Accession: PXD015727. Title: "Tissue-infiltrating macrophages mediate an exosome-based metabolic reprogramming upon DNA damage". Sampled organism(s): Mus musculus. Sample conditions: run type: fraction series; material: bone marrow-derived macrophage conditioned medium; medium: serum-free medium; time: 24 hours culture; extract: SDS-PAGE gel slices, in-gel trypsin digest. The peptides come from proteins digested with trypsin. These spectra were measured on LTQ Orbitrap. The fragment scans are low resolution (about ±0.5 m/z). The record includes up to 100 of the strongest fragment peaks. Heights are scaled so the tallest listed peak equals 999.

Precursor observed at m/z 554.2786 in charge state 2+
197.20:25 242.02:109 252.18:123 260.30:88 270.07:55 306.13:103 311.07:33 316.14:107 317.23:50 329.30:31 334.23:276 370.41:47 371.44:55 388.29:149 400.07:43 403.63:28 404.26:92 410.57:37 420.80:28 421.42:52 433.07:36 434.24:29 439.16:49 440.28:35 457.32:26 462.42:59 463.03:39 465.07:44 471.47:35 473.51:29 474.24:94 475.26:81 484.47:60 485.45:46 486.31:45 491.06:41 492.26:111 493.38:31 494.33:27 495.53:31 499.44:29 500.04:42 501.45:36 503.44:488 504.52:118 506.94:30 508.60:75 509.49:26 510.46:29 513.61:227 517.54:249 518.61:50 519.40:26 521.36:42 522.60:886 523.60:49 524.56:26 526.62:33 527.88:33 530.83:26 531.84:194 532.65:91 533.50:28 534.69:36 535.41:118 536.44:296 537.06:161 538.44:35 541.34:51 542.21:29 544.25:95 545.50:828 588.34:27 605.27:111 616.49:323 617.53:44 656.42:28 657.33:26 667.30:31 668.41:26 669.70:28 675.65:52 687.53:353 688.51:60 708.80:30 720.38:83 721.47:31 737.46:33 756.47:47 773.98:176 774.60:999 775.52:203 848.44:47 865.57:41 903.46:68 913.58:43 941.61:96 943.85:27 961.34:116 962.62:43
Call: (+57.02)-M(+15.99)ESALDQLK
Reliability: good, 85%
Modified residues: carbamidomethylation on the N-terminus and oxidation on M1 | Monoisotopic mass: 1106.5278 Da | Share of listed intensity explained: 49% | From protein: Transaldolase (Taldo1, Q93092) | Precursor neutral mass: 1106.543 Da | Order not fixed by the main ion series: M1-E2
Peak identities:
260.30  y2
388.29  y3
503.44  y4
252.18  y4^2+
616.49  y5
687.53  y6
774.60  y7
334.23  b2
492.26  b4
605.27  b5
720.38  b6
848.44  b7
961.34  b8
756.47  y7-H2O
316.14  b2-H2O
474.24  b4-H2O
306.13  a2
545.50  precursor-H2O^2+
493.38  b4 13C
504.52  y4 13C
617.53  y5 13C
688.51  y6 13C
721.47  b6 13C
775.52  y7 13C